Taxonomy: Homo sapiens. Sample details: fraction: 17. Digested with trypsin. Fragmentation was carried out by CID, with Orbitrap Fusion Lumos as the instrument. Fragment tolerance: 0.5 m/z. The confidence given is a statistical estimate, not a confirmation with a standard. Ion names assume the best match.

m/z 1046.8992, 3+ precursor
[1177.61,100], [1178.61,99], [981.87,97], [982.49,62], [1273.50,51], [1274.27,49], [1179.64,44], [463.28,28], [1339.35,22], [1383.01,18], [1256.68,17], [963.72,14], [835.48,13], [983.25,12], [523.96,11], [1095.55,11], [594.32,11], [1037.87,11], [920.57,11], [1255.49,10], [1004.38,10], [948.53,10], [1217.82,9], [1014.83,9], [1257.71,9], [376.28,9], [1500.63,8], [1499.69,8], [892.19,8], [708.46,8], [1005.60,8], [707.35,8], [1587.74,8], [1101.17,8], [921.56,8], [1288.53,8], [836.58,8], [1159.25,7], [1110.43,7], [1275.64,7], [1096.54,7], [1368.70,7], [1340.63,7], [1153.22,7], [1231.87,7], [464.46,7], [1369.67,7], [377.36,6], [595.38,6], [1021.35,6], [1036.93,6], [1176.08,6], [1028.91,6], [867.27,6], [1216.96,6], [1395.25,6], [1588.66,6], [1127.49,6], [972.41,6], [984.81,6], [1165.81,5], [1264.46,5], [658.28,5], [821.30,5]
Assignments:
m/z 376.28: y(1)
m/z 463.28: y(2)
m/z 594.32: y(3)
m/z 707.35: y(4)
m/z 835.48: y(5)
m/z 948.53: y(6)
m/z 1095.55: y(7)
m/z 981.87: y(15)^2
m/z 1037.87: y(16)^2
m/z 658.28: b(4)
m/z 821.30: b(5)
m/z 920.57: b(6)
m/z 1177.61: b(9)
m/z 1273.50: b(21)^2
m/z 1101.17: y(18)-H2O^2
m/z 1256.68: b(10)-H2O
m/z 464.46: y(2)+i
m/z 836.58: y(5)+i
m/z 921.56: b(6)+i
m/z 1096.54: y(7)+i
m/z 1257.71: b(10)-H2O+i
Best hit: (+229.16)-NTNVYVSGLPPDITVDEFIQLMSK(+229.16)
Estimated confidence: 0.99
Other possibilities: nothing close
Molecular formula: C136[13C]8H230N30[15N]2O43S | Mass error: +1.1 ppm | Bond coverage: 12 of 23 | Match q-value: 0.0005 | Protein: 17S U2 SnRNP complex component HTATSF1 (HTATSF1, O43719) | Organism: Homo sapiens | Residues whose order the peaks leave open: N1-V4, S7-G8, P10-E17